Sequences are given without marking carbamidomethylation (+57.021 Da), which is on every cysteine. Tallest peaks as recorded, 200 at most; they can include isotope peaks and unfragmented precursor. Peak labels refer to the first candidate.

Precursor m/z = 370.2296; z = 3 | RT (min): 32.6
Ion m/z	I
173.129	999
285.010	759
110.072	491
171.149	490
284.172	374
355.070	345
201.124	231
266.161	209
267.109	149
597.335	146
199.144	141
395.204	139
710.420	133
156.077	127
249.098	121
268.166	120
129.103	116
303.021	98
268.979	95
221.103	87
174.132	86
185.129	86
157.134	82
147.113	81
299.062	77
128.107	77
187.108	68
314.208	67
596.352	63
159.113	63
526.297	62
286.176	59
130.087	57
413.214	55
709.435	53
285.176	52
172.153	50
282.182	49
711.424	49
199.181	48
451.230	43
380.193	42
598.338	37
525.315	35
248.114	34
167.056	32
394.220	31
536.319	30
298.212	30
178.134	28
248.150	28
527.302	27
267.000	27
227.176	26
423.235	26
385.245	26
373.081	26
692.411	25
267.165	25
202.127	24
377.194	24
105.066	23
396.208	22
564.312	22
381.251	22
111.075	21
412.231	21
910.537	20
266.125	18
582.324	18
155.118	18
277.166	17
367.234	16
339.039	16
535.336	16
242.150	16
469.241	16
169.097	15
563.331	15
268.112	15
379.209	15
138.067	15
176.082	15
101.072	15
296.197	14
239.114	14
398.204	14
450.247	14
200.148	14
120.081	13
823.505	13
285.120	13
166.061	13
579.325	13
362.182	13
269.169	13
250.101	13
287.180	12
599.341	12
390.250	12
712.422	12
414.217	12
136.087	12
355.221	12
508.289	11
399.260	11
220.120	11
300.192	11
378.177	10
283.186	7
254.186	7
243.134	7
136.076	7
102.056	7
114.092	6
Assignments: imm. H (110.072); a2 (171.149); y2 (284.172); y2-18 (266.161); y5 (597.335); b2 (199.144); y3-18 (395.204); y6 (710.420); b3-18 (268.166); y1-18 (129.103); y1 (147.113); int(SIL) (314.208); y4 (526.297); b3 (286.176); y1-17 (130.087); y3 (413.214); y2 isotope (285.176); a2 isotope (172.153); int(VSI-18) (282.182); y6 isotope (711.424); int(AIQ[Deamidated]H) (451.230); int(IQ[Deamidated]H) (380.193); y5 isotope (598.338); int(ILA) (298.212); y4 isotope (527.302); int(SILA) (385.245); y2-18 isotope (267.165); y3-18 isotope (396.208); b4-18 (381.251); imm. H isotope (111.075); y8 (910.537); int(SIL-18) (296.197); b2 isotope (200.148); y7 (823.505); b3-18 isotope (269.169); b3 isotope (287.180); y5 2nd isotope (599.341); y6 2nd isotope (712.422); y3 isotope (414.217); y4-18 (508.289); b4 (399.260); int(VSI) (300.192); int(VSI-18) isotope (283.186)
Plausible peptides:
  VVSILAIQ[Deamidated]HK 90%
Monoisotopic mass: 1107.6652 Da; Explained intensity: 42%; Residues whose order the peaks leave open: none

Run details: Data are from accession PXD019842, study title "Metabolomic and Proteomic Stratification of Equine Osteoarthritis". Taxonomy: Equus caballus. Sample details: material: synovial fluid; extract: native (no depletion). Peptides were produced with trypsin as the protease. Data acquired on Q Exactive.